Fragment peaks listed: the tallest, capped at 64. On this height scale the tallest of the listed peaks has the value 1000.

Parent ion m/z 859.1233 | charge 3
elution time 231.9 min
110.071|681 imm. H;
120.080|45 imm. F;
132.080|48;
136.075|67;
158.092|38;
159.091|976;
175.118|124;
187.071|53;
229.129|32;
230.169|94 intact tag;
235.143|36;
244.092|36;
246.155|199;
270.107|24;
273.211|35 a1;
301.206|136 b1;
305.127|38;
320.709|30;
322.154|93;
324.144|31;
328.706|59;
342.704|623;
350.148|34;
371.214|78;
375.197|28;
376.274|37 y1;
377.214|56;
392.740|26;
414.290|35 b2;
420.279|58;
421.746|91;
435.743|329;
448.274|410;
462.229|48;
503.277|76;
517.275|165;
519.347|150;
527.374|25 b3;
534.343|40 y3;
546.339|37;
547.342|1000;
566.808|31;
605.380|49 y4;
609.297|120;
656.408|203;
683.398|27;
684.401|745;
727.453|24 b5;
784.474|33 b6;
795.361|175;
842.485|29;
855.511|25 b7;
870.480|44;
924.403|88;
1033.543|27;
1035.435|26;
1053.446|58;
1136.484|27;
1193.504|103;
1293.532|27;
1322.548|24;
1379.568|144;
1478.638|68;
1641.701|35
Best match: (+229.16)-ALIEAGASC(+57.02)VHFEDQLASAK(+229.16) 99%
Modifications: a TMT 6/10/11-plex tag on the N-terminus, carbamidomethylation on C9 and a TMT 6/10/11-plex tag on K20; Molecular formula: C107[13C]8H185N27[15N]2O35S; Precursor error: -1.4 ppm; Share of listed intensity explained: 15%; Backbone bonds with an ion: 9 of 19; Residues the ladder does not order: E4-A5, S8-L16, S18-A19
Likely interfering peptide: (+229.16)-AFVHWYVGEGM(+15.99)EEGEFSEAR/3 at m/z 859.07, with 175.12 = y1; 246.16 = y2; 375.20 = y3; 448.27 = b2; 462.23 = y4; 547.34 = b3; 609.30 = y5; 684.40 = b4; 795.36 = y7; 870.48 = b5; 924.40 = y8; 1033.54 = b6; 1053.45 = y9

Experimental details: Organism: Chlamydomonas reinhardtii. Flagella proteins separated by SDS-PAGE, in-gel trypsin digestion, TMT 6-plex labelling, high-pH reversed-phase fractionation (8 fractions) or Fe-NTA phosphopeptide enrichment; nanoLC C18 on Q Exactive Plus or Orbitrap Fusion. Sample details: method: TMT 6-plex, Q Exactive Plus. Proteolysis: trypsin. The technique used to fragment the peptides was HCD.